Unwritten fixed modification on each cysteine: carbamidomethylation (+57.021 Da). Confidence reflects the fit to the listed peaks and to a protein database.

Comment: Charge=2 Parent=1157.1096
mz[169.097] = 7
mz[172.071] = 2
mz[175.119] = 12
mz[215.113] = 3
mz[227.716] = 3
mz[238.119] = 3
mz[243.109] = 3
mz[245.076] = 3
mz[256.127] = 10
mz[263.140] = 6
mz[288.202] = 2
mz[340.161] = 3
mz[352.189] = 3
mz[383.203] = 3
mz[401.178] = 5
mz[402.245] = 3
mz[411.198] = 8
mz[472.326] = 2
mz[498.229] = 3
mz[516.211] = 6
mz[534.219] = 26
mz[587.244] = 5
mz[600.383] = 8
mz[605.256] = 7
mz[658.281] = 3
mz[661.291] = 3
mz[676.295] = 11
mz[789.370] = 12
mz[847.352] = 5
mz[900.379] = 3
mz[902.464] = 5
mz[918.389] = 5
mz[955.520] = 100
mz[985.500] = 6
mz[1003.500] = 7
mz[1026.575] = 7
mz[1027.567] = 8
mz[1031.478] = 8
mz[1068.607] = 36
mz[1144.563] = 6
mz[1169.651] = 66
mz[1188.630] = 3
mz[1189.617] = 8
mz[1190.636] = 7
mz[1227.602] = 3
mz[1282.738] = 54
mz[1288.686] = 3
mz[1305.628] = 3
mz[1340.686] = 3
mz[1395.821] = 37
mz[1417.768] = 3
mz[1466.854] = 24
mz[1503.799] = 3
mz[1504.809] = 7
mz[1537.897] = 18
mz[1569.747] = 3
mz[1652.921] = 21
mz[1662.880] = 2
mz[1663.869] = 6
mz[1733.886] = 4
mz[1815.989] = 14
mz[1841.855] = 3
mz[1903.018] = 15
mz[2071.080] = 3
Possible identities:
1. GGGAPASYDAALLTLPEEQALLR | 99%
Mods: none
Chemical formula: C102H165N27O34
Monoisotopic mass: 2312.2012 Da
Mass error: +1.5 ppm
Matched intensity: 78%
Bond coverage: 17 of 22
Protein match: Arginine--tRNA ligase (argS, Q1D785)
Order not shown by the fragments: P16-E18, A20-L21
Assigned peaks:
mz,ion
169.10,int. AP
172.07,b3
175.12,y1
215.11,a4
238.12,int. PAS-H2O
243.11,b4
256.13,int. PAS
288.20,y2
340.16,b5
383.20,a6
411.20,b6
472.33,y4
498.23,b7
534.22,int. PASYD
600.38,y5
605.26,int. PASYDA
661.29,b8
847.35,b10
900.38,b11-H2O
918.39,b11
955.52,y8
1031.48,b12
1068.61,y9
1144.56,b13
1169.65,y10
1227.60,b14-H2O
1282.74,y11
1340.69,b15-H2O
1395.82,y12
1466.85,y13
1537.90,y14
1652.92,y15
1815.99,y16
1903.02,y17

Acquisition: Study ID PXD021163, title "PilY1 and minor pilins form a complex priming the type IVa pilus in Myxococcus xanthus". The material is from Myxococcus xanthus DK 1622. The sample: strain: DK1622 derivative. Proteins were subjected to digestion with trypsin. Data acquired on Q Exactive.